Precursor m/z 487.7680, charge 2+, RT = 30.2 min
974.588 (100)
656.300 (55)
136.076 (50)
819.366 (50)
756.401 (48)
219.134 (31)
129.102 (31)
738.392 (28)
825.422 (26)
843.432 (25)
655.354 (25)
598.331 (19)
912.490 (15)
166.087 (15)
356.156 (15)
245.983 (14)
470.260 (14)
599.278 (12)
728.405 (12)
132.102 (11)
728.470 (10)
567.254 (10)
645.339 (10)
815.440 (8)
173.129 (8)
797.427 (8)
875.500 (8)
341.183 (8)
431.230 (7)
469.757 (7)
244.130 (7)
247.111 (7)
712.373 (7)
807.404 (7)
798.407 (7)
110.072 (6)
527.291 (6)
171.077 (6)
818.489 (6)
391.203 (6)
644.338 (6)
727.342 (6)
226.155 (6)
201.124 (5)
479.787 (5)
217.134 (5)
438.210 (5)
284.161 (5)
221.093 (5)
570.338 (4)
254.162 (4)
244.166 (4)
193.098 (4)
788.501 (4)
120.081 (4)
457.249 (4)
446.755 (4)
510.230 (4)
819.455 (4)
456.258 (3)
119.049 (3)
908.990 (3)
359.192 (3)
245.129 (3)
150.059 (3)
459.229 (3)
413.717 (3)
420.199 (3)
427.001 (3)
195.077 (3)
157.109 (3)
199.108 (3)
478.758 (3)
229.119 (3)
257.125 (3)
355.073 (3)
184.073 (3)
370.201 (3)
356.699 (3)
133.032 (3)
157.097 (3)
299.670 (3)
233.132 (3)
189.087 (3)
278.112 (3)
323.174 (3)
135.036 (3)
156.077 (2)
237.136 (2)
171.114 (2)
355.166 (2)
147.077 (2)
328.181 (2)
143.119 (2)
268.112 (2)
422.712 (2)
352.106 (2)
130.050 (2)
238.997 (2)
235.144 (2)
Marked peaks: [(132.102, "y1 +L"), (219.134, "y2 +S"), (254.162, "b2 +RP"), (456.258, "b4 +TT"), (527.291, "b5 +A"), (598.331, "b6 +A"), (299.670, "b6 2+"), (655.354, "b7 +G"), (328.181, "b7 2+"), (756.401, "b8 +T"), (843.432, "b9 +S"), (201.124, "y2-H2O"), (359.192, "y4-H2O"), (237.136, "b2-NH3"), (738.392, "b8-H2O"), (825.422, "b9-H2O"), (570.338, "a6"), (728.405, "a8"), (815.440, "a9"), (478.758, "precursor-H2O 2+"), (244.130, "int TAA")]
Assignment: RPTTAAGTSL (prob. 99%)
Formula: C40H71N13O15; Calculated monoisotopic mass: 973.5193 Da; Observed mass: 973.521 Da

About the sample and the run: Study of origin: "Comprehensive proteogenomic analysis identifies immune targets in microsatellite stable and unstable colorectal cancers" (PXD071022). Sample: Homo sapiens. The sample: material: primary tumor tissue (colon); clinical group: colorectal adenocarcinoma; extract: HLA class I peptides (W6/32 immunoprecipitation). Digestion protocol: none (no protease). Source instrument: Orbitrap Ascend.